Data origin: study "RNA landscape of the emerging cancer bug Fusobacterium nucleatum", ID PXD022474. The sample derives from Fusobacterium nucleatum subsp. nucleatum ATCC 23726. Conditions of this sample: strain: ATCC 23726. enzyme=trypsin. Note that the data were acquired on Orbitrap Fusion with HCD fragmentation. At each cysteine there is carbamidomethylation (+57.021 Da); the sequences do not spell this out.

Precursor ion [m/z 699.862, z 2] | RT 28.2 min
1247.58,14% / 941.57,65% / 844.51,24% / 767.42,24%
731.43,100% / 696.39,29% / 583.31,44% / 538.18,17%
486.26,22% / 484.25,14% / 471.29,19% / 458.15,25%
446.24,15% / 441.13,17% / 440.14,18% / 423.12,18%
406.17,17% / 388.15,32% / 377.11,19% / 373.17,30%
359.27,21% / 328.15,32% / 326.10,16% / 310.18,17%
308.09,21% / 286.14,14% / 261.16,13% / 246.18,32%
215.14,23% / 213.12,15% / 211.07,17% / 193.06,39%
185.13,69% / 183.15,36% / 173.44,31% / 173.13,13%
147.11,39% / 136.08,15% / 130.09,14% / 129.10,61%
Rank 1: no peptide assigned
Neutral mass: 1397.709 Da